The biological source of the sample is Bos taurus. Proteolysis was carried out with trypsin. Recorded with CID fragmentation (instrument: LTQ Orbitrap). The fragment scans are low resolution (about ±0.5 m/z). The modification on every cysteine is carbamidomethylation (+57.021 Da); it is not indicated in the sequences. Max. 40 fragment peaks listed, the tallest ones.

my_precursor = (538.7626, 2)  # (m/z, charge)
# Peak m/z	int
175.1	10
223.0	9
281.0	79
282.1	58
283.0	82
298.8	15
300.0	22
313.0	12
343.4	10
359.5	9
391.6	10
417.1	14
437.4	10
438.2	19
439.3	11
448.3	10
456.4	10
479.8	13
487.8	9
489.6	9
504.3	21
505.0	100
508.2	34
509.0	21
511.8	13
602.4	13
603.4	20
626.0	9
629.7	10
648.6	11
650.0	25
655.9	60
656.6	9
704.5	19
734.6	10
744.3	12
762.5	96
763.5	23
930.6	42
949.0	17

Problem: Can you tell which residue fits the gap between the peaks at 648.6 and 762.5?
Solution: Here the gap is 113.9, a match for asparagine (N) with its residue mass of 114.0.

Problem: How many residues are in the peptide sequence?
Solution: It contains 10 residues.

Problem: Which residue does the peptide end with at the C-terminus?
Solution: Lysine (K).

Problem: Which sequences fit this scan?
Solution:
1. RADMSSNPAK	0.98

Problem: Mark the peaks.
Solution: 603.4 -> y6, 734.6 -> y7, 343.4 -> b3, 648.6 -> b6, 762.5 -> b7, 930.6 -> b9, 456.4 -> b4-H2O, 744.3 -> b7-H2O, 763.5 -> b7 M+1